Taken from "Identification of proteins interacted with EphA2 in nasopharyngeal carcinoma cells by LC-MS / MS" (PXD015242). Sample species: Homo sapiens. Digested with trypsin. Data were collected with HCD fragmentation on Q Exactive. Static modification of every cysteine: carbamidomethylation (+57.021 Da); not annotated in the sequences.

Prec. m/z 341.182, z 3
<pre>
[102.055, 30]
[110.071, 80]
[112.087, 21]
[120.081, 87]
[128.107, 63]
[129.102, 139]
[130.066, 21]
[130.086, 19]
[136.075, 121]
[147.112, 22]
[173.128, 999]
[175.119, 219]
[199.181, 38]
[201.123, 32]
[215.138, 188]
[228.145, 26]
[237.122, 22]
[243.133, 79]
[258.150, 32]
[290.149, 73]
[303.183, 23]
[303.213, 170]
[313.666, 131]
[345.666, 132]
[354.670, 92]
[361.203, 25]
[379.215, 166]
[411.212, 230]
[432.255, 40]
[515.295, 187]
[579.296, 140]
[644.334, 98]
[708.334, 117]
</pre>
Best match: SLLEM(ox)EKR
Probability correct: 0.99
Chemical formula: C42H76N12O15S
Bond coverage: 6 of 7
Species: Homo sapiens
Stretches of unproven order: S1-L2
Fragment assignments: y1 175.12, y2 303.21, y3 432.26, y4 579.30, y4++ 290.15, y5 708.33, y5++ 354.67, y6++ 411.21, b2 201.12, y4-CH4SO 515.30, y4-CH4SO++ 258.15, y5-CH4SO 644.33, y5-H2O++ 345.67, y6-CH4SO++ 379.22, a2 173.13, LE-CO internal 215.14, LE internal 243.13, E immonium 102.06, R-NH3 immonium 112.09